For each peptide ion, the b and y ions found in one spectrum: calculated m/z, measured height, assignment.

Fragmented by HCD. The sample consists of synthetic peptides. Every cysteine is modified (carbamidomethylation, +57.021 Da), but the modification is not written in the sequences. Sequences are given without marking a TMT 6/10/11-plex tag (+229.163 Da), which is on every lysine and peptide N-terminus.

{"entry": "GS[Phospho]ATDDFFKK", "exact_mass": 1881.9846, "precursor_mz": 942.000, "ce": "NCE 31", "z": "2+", "x": [287.192, 376.276, 454.190, 571.852, 629.366, 679.890, 715.408, 733.534, 741.302, 856.329, 880.602, 1027.670, 1142.697, 1257.724, 1358.772, 1429.809], "y": [43.0, 92.0, 17.0, 39.0, 8.0, 4.0, 25.0, 42.0, 17.0, 16.0, 26.0, 100.0, 55.0, 16.0, 14.0, 26.0], "ion": ["b(1)", "y(1)", "b(2)", "y(5) 2+", "y(6) 2+", "y(7) 2+", "y(8) 2+", "y(2)", "b(5)", "b(6)", "y(3)", "y(4)", "y(5)", "y(6)", "y(7)", "y(8)"]}

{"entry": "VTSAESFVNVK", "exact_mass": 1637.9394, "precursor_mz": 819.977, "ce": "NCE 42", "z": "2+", "x": [329.239, 376.276, 430.286, 475.344, 517.318, 588.355, 589.387, 688.456, 717.398, 804.430, 835.524, 922.556, 951.498, 1050.567, 1051.599, 1122.636, 1164.610, 1209.668, 1310.715], "y": [99.0, 100.0, 46.0, 40.0, 47.0, 39.0, 56.0, 21.0, 65.0, 63.0, 8.0, 12.0, 32.0, 18.0, 10.0, 4.0, 16.0, 4.0, 6.0], "ion": ["b(1)", "y(1)", "b(2)", "y(2)", "b(3)", "b(4)", "y(3)", "y(4)", "b(5)", "b(6)", "y(5)", "y(6)", "b(7)", "b(8)", "y(7)", "y(8)", "b(9)", "y(9)", "y(10)"]}

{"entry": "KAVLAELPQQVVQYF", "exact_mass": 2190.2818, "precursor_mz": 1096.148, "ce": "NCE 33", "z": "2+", "x": [166.086, 329.150, 457.208, 556.277, 587.428, 592.394, 640.921, 658.465, 704.950, 757.534, 768.979, 818.514, 868.048, 870.618, 932.077, 941.655, 1008.515, 1013.609, 1070.697, 1183.781, 1408.893, 1536.951], "y": [19.0, 15.0, 6.0, 2.0, 12.0, 100.0, 10.0, 9.0, 39.0, 15.0, 96.0, 56.0, 21.0, 14.0, 10.0, 13.0, 3.0, 2.0, 46.0, 74.0, 4.0, 2.0], "ion": ["y(1)", "y(2)", "y(3)", "y(4)", "b(1)", "b(7) 2+", "b(8) 2+", "b(2)", "b(9) 2+", "b(3)", "b(10) 2+", "b(11) 2+", "b(12) 2+", "b(4)", "b(13) 2+", "b(5)", "y(8)", "b(14) 2+", "b(6)", "b(7)", "b(9)", "b(10)"]}

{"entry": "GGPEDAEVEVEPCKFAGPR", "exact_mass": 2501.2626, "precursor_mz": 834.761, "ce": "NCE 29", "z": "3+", "x": [175.119, 570.308, 581.324, 685.335, 695.379, 756.373, 809.435, 885.415, 909.474, 984.484, 1113.526, 1161.640, 1164.583, 1290.683, 1341.637], "y": [40.0, 20.0, 100.0, 100.0, 20.0, 40.0, 20.0, 100.0, 40.0, 20.0, 60.0, 80.0, 20.0, 20.0, 40.0], "ion": ["y(1)", "b(4)", "y(8) 2+", "b(5)", "y(10) 2+", "b(6)", "y(12) 2+", "b(7)", "y(14) 2+", "b(8)", "b(9)", "y(8)", "b(18) 2+", "y(9)", "b(11)"]}

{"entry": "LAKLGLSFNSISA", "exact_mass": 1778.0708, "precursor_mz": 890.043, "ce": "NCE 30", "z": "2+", "x": [177.087, 290.171, 343.254, 414.291, 527.873, 571.389, 644.923, 701.945, 745.461, 771.549, 802.003, 845.519, 884.633, 941.655, 1054.739, 1141.771, 1288.839, 1365.794, 1402.882, 1436.831, 1489.914], "y": [3.0, 1.0, 5.0, 3.0, 9.0, 10.0, 10.0, 38.0, 100.0, 4.0, 52.0, 35.0, 4.0, 2.0, 4.0, 2.0, 2.0, 1.0, 2.0, 2.0, 1.0], "ion": ["y(2)", "y(3)", "b(1)", "b(2)", "b(6) 2+", "b(7) 2+", "b(8) 2+", "b(9) 2+", "b(10) 2+", "b(3)", "b(11) 2+", "b(12) 2+", "b(4)", "b(5)", "b(6)", "b(7)", "b(8)", "y(11)", "b(9)", "y(12)", "b(10)"]}

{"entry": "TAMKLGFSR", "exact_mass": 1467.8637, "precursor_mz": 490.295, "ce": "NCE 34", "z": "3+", "x": [175.119, 262.151, 331.218, 402.255, 409.219, 445.780, 466.241, 468.795, 502.322, 530.833, 533.295, 534.315, 569.834, 579.325, 604.367, 647.883], "y": [66.0, 4.0, 15.0, 10.0, 3.0, 56.0, 13.0, 8.0, 42.0, 100.0, 8.0, 14.0, 36.0, 9.0, 74.0, 81.0], "ion": ["y(1)", "y(2)", "b(1)", "b(2)", "y(3)", "b(4) 2+", "y(4)", "y(6) 2+", "b(5) 2+", "b(6) 2+", "b(3)", "y(7) 2+", "y(8) 2+", "y(5)", "b(7) 2+", "b(8) 2+"]}

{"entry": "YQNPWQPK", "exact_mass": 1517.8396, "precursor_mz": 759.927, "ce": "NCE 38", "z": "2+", "x": [376.276, 393.234, 394.237, 473.328, 521.292, 601.387, 635.335, 732.388, 787.466, 884.519, 918.467, 998.562, 1046.526, 1126.621], "y": [13.0, 26.0, 3.0, 100.0, 30.0, 9.0, 41.0, 6.0, 3.0, 17.0, 10.0, 3.0, 13.0, 1.0], "ion": ["y(1)", "b(1)", "y(4) 2+", "y(2)", "b(2)", "y(3)", "b(3)", "b(4)", "y(4)", "y(5)", "b(5)", "y(6)", "b(6)", "y(7)"]}